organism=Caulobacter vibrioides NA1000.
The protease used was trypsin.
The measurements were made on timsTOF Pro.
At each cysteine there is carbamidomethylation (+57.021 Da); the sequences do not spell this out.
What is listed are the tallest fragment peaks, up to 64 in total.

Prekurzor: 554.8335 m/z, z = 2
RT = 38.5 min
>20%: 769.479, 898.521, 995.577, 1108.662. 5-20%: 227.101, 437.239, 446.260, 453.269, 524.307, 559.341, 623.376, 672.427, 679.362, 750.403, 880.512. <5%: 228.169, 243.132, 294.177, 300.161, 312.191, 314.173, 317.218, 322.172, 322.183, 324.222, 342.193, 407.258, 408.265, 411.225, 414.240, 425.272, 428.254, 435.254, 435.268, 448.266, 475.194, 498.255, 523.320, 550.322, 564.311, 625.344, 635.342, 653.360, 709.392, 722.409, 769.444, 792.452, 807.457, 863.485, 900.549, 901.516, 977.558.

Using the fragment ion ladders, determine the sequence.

Taking the precursor at m/z 554.8335 with its charge of 2+, we get a neutral mass of 1107.652 Da.

Series: y; read from: C-terminus; start: water plus a proton (19.018):
y ion 317.218: +298.200 = an open gap
y ion 446.260: +129.042 = E
y ion 559.341: +113.081 = L/I
y ion 672.427: +113.086 = L/I
y ion 769.479: +97.052 = P
y ion 898.521: +129.042 = E
y ion 995.577: +97.056 = P
Delta mass, final y ion to intact peptide (MH+): 113.08 = L/I

b series, N-terminal residue first, counted from a proton (1.007):
b ion 437.239: +436.232 = an open gap
b ion 550.322: +113.083 = L/I
b ion 792.452: +242.130 = possibly E + L/I, or K + N
b ion 863.485: +71.033 = A
Between the last b ion and the whole peptide (MH+ - H2O): 227.16 = possibly K + V

The steps fix LPEPLLEA{227.16}, where a mass stands for residues that they leave open. Mass does not tell L from I, so L stands for either.

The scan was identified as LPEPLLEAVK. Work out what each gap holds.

227.16 = VK (calculated 227.163)
Whole peptide: calculated 1107.654 Da, measured 1107.652.

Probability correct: 0.99
Matched peaks:
227.101 int PE
228.169 y2-H2O+
243.132 int LE
312.191 a3+
317.218 y3+
322.172 b3-H2O+
428.254 y4-H2O+
437.239 b4+
446.260 y4+
453.269 int EPLL
524.307 int PLLEA
550.322 b5+
559.341 y5+
623.376 int PLLEAV
672.427 y6+
679.362 int PEPLLE
769.479 y7+
792.452 b7+
863.485 b8+
880.512 y8-H2O+
898.521 y8+
977.558 y9-H2O+
995.577 y9+
1108.662 precursor+